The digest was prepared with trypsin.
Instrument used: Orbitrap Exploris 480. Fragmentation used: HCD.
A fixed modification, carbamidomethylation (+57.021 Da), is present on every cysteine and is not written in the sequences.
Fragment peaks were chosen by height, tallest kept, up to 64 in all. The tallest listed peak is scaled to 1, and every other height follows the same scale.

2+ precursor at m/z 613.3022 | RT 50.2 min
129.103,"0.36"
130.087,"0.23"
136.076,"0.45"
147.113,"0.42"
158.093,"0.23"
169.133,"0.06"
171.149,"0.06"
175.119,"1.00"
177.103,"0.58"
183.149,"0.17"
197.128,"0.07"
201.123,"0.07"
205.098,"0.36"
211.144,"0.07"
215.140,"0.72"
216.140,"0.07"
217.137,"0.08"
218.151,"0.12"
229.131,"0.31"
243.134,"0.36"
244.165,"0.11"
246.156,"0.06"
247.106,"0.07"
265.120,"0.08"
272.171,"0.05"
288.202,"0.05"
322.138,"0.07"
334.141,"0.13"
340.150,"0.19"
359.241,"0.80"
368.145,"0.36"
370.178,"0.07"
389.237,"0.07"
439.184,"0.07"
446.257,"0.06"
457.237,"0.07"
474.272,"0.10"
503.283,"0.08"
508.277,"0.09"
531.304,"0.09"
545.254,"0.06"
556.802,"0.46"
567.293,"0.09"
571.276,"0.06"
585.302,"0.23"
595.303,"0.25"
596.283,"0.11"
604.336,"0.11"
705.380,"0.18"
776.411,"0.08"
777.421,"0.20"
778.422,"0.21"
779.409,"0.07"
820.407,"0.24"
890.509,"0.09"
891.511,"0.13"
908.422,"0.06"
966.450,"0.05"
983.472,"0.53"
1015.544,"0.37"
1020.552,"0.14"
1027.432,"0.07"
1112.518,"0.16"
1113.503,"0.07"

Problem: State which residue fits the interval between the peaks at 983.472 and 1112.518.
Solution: The difference is 129.046, which corresponds to glutamate (E), residue mass 129.043.

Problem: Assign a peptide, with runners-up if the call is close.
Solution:
1. IEYDTTNLEK, secure

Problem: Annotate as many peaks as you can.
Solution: [(129.103, "y1-H2O"), (130.087, "y1-NH3"), (136.076, "imm Y"), (147.113, "y1"), (215.140, "a2"), (243.134, "b2"), (389.237, "y3"), (503.283, "y4"), (604.336, "y5"), (705.380, "y6"), (820.407, "y7"), (966.450, "y8-NH3"), (983.472, "y8"), (1112.518, "y9")]

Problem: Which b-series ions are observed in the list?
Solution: b2.

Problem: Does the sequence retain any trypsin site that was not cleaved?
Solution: Zero.

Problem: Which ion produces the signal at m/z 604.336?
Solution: The ion y5 accounts for m/z 604.336: the last 5 residues (TNLEK), charge 1+.

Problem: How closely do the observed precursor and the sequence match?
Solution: Theoretical m/z = 613.3010, thus error = +2.0 ppm.